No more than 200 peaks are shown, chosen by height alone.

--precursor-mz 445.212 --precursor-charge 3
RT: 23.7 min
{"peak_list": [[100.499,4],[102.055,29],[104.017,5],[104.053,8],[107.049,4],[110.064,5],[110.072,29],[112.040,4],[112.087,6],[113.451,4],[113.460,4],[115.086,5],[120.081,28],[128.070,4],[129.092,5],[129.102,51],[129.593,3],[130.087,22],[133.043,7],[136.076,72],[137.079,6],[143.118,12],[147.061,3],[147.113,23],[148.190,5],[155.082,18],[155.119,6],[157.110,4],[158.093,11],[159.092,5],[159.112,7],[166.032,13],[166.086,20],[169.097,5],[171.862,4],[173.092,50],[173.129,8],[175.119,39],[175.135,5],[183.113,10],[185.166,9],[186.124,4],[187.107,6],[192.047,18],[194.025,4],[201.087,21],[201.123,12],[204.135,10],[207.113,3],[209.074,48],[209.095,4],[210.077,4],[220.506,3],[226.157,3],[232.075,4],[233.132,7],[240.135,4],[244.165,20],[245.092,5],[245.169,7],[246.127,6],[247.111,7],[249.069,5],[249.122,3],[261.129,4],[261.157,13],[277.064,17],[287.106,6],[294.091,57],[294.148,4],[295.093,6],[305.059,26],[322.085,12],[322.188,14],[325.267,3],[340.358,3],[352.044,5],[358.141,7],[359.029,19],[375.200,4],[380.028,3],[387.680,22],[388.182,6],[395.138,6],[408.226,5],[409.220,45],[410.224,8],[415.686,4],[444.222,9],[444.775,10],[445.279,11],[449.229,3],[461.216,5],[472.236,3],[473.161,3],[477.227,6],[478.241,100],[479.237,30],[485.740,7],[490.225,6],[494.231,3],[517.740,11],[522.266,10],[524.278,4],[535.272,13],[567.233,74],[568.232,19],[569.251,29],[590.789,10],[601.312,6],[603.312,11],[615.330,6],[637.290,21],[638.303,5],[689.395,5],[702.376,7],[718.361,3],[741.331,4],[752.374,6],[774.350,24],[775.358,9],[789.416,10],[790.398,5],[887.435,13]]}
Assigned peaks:
129.10 y1-18
173.09 a2
110.07 immonium H
102.06 immonium E
120.08 immonium F
774.35 y7
147.11 y1
387.68 y7^2
130.09 y1-17
201.09 b2
637.29 y6
887.44 y8
261.16 y3
517.74 y9^2
522.27 y5
204.14 y2
775.36 y7 isotope
104.05 immonium M
485.74 y9-64^2
388.18 y7^2 isotope
187.11 y2-17
408.23 y4
186.12 y2-18
Best candidate: AEVM[+15.9949]LHDNFGGK
Estimated probability: 0.99
Modifications: oxidation on M4
Formula: C57H88N16O19S
Cleavages seen: 10 of 11

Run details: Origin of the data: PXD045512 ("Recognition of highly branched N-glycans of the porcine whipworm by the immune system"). The sample material stems from Trichuris suis. The proteins underwent trypsin digestion. Acquisition was done on Q Exactive.